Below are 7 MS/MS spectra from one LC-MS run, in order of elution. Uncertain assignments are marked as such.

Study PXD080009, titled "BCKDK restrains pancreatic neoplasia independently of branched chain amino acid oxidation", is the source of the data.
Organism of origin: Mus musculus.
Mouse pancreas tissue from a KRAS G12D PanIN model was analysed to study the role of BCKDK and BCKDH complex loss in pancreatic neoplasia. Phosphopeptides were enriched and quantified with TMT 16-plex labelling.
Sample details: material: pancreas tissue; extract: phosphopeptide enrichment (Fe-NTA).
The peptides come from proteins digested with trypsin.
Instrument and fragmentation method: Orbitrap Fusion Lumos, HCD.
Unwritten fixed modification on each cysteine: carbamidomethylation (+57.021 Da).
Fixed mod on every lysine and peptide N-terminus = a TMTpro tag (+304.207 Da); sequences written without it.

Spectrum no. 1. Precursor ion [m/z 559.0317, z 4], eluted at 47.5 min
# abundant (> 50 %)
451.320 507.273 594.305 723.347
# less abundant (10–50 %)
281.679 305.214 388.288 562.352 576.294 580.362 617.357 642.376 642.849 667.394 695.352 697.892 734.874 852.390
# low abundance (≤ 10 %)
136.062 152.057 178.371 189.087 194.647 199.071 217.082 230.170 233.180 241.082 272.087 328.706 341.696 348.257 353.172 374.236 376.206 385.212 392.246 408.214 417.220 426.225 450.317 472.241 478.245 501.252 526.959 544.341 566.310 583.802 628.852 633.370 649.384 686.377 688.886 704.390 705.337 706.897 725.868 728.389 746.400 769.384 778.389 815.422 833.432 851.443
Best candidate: SDSEEKS[Phospho]DSEK [0.95]
Ion assignments: 189.087 -> int SE-CO | 199.071 -> int SE-H2O | 217.082 -> int SE | 281.679 -> y2-H2O++ | 305.214 -> intact tag | 392.246 -> b1 | 426.225 -> y5-H3PO4++ | 451.320 -> y1 | 507.273 -> b2 | 562.352 -> y2-H2O | 566.310 -> a3 | 580.362 -> y2 | 594.305 -> b3 | 642.376 -> y6-H3PO4++ | 642.849 -> b6++ | 649.384 -> y3-H2O | 667.394 -> y3 | 695.352 -> a4 | 705.337 -> b4-H2O | 706.897 -> y7-H3PO4++ | 723.347 -> b4 | 734.874 -> b8-H3PO4++ | 778.389 -> b9-H3PO4++ | 851.443 -> y5-H3PO4 | 852.390 -> b5

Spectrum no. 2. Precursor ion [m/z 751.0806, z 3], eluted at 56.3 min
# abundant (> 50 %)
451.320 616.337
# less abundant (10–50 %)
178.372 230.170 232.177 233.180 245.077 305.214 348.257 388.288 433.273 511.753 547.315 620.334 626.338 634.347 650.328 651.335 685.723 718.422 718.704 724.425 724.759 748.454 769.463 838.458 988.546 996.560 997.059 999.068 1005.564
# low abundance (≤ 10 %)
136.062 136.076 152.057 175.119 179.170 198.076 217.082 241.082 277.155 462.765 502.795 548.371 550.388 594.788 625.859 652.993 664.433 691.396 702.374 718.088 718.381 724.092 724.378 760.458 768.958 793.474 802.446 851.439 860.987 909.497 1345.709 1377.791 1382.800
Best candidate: QNSPAGS[Phospho]KENVK [0.55]; else QNS[Phospho]PAGSKENVK [0.40]
Ion assignments (top candidate): 305.214 -> intact tag | 433.273 -> b1 | 451.320 -> y1 | 547.315 -> b2 | 550.388 -> y2 | 616.337 -> b3-H2O | 634.347 -> b3 | 664.433 -> y3 | 718.422 -> precursor-H3PO4+++ | 760.458 -> y9-H3PO4++ | 793.474 -> y4

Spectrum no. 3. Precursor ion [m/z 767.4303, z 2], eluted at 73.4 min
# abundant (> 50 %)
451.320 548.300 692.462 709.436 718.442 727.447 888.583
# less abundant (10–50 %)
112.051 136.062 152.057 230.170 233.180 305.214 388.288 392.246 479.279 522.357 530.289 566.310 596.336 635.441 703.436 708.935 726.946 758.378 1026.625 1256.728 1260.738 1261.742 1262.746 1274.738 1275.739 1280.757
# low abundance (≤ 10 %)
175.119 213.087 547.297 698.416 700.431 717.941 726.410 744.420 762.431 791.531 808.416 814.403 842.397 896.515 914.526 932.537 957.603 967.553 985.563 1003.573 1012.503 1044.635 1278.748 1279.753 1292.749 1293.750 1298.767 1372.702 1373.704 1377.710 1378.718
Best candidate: SSS[Phospho]PVGLAK [0.99]
Ion assignments: 305.214 -> intact tag | 392.246 -> b1 | 451.320 -> y1 | 479.279 -> b2 | 522.357 -> y2 | 548.300 -> b3-H3PO4 | 635.441 -> y3 | 692.462 -> y4 | 718.442 -> precursor-H3PO4++ | 744.420 -> b5-H3PO4 | 791.531 -> y5 | 814.403 -> a5 | 842.397 -> b5 | 888.583 -> y6 | 914.526 -> b7-H3PO4 | 957.603 -> y7-H3PO4 | 985.563 -> b8-H3PO4 | 1012.503 -> b7 | 1044.635 -> y8-H3PO4

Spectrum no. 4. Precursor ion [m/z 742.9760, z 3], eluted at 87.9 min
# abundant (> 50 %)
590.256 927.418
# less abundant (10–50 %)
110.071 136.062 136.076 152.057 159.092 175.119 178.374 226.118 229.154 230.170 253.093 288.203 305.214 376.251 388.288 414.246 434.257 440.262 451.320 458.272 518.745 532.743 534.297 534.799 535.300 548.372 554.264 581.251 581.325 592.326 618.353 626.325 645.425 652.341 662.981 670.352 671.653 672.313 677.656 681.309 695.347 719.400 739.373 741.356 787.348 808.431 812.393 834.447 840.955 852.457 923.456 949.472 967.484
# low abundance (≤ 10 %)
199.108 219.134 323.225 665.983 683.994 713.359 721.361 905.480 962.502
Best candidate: EFCADHDIS[Phospho]PDTS[Phospho]LR [0.80]; else EFCADHDIS[Phospho]PDT[Phospho]SLR [0.20]
Ion assignments (top candidate): 110.071 -> H immonium | 175.119 -> y1 | 288.203 -> y2 | 305.214 -> intact tag | 434.257 -> b1 | 458.272 -> y4-H3PO4 | 532.743 -> b6++ | 581.251 -> b7-H2O++ | 581.325 -> b2 | 590.256 -> b7++ | 670.352 -> y6-H3PO4 | 681.309 -> b9-H3PO4++ | 713.359 -> a3 | 741.356 -> b3 | 787.348 -> b11-H3PO4++ | 812.393 -> b4 | 927.418 -> b5

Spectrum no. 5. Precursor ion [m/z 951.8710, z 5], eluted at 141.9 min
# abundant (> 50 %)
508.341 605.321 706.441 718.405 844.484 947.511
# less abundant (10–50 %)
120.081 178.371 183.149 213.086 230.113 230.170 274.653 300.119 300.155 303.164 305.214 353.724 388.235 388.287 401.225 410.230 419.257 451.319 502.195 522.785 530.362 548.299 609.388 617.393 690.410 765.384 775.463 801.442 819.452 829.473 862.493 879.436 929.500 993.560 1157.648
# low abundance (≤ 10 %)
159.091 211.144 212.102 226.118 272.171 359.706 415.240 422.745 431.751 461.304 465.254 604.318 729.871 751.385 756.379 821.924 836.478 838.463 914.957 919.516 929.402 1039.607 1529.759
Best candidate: NEGITQPLPDSPKPMGTDQAIDALSSDFTCSS[Phospho]PTGK [0.90]
Ion assignments: 120.081 -> F immonium | 183.149 -> int PL-CO | 211.144 -> int PL | 212.102 -> int TQ-H2O | 213.086 -> int PD | 226.118 -> int QP | 230.113 -> int TQ | 300.119 -> int PDS | 300.155 -> int EGI | 305.214 -> intact tag | 353.724 -> y4++ | 388.235 -> y5-H3PO4++ | 419.257 -> b1 | 431.751 -> y6-H3PO4++ | 451.319 -> y1 | 502.195 -> int PMGTD | 508.341 -> y2 | 530.362 -> int PK | 548.299 -> b2 | 605.321 -> b3 | 609.388 -> y3 | 617.393 -> int SPK | 690.410 -> a4 | 706.441 -> y4 | 718.405 -> b4 | 775.463 -> y5-H3PO4 | 801.442 -> b5-H2O | 819.452 -> b5 | 829.473 -> int PDSPK | 862.493 -> y6-H3PO4 | 919.516 -> a6 | 929.500 -> b6-H2O | 947.511 -> b6 | 993.560 -> b13++ | 1157.648 -> b8

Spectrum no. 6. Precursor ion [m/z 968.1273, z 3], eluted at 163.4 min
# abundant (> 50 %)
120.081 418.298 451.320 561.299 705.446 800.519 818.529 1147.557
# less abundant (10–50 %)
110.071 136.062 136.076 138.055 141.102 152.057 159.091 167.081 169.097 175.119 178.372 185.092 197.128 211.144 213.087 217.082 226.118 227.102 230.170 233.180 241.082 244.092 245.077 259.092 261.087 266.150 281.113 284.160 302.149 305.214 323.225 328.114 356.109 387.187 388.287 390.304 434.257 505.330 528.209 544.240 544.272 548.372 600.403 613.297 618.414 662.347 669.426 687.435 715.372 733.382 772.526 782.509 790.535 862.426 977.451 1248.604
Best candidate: LSISLPS[Phospho]YES[Phospho]LTGLDEATPTSTR [0.65]; else LSISLPS[Phospho]Y[Phospho]ESLTGLDEATPTSTR [0.20]; else LSISLPSY[Phospho]ES[Phospho]LTGLDEATPTSTR [0.10]
Ion assignments (top candidate): 136.076 -> Y immonium | 175.119 -> y1 | 211.144 -> int LP | 217.082 -> int DE-CO | 245.077 -> int DE | 305.214 -> intact tag | 387.187 -> int TGLD | 390.304 -> a1 | 418.298 -> b1 | 505.330 -> b2 | 544.272 -> y5-NH3 | 561.299 -> y5 | 600.403 -> b3-H2O | 618.414 -> b3 | 662.347 -> y6 | 687.435 -> b4-H2O | 705.446 -> b4 | 715.372 -> y7-H2O | 733.382 -> y7 | 790.535 -> a5 | 800.519 -> b5-H2O | 818.529 -> b5 | 862.426 -> y8 | 977.451 -> y9 | 1147.557 -> y11 | 1248.604 -> y12

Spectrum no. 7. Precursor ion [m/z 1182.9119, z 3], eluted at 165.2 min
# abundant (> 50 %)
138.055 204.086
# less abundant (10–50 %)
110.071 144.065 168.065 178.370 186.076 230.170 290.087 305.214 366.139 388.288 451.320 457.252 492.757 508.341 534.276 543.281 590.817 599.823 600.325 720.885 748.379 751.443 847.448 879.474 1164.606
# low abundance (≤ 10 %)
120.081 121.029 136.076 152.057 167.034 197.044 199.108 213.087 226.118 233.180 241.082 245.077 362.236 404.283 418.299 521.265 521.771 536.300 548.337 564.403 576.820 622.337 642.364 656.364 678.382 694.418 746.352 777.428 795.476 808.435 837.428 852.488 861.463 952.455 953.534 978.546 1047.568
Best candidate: GSSPDVHTLLEITEESDAVLVDKS[Phospho]DSD [0.65]; else GSSPDVHTLLEITEESDAVLVDKSDS[Phospho]D [0.30]
Ion assignments (top candidate): 110.071 -> H immonium | 305.214 -> intact tag | 362.236 -> b1 | 492.757 -> b7++ | 534.276 -> b8-H2O++ | 536.300 -> b3 | 543.281 -> b8++ | 590.817 -> b9-H2O++ | 599.823 -> b9++ | 600.325 -> b9++ isotope | 656.364 -> b10++ | 720.885 -> b11++ | 748.379 -> b5 | 777.428 -> b12++ | 837.428 -> y5-H3PO4 | 847.448 -> b6 | 952.455 -> y6-H3PO4 | 1164.606 -> y8-H3PO4